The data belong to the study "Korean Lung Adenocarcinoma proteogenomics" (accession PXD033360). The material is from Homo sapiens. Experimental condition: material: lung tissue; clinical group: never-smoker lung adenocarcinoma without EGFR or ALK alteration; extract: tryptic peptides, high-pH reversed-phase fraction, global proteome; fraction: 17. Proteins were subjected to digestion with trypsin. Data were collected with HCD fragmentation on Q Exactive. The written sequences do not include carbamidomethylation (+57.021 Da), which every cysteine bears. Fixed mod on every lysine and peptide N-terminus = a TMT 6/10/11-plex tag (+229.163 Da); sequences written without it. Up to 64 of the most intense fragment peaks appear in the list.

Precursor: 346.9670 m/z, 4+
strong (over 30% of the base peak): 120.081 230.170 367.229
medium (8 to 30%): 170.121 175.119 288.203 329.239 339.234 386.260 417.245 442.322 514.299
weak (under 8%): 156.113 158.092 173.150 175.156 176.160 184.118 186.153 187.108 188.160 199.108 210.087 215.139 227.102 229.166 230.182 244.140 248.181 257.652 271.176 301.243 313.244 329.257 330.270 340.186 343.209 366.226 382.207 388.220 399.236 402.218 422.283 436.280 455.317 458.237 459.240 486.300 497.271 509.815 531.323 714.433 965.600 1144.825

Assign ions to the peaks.
175.12 y1 +R, 288.20 y2 +I, 417.25 y3 +E, 509.82 y6 2+ +FKP, 367.23 b1 +H, 184.12 b1 2+, 514.30 b2 +F, 257.65 b2 2+, 436.28 b3 2+ +K, 158.09 y1-NH3, 271.18 y2-NH3, 399.24 y3-H2O, 497.27 y4-NH3, 339.23 a1, 486.30 a2, 199.11 internal PE-CO, 227.10 internal PE, 340.19 internal PEI, 455.32 internal KP, 120.08 Imm-F, 230.17 cleaved tag

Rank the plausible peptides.
- HFKPEIR (99%)

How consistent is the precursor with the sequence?
The deviation from the calculated m/z of 346.9671 is -0.3 ppm.